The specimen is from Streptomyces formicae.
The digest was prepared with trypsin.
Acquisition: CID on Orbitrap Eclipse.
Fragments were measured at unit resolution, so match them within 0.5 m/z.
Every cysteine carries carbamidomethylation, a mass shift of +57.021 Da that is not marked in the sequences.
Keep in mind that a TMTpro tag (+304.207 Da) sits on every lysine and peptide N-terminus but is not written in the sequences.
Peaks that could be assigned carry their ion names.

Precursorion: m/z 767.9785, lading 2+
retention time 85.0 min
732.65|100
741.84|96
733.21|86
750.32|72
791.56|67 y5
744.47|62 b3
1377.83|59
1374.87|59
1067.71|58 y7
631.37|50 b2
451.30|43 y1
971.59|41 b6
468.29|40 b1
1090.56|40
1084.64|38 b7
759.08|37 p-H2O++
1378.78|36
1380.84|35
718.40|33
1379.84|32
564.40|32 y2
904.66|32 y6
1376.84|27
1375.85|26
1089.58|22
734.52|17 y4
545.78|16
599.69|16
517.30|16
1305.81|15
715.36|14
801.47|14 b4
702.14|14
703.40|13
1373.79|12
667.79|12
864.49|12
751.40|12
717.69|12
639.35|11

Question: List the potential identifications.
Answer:
- YYIGGILK (prob. 99%)

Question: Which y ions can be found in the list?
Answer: y1, y2, y4, y5, y6 and y7.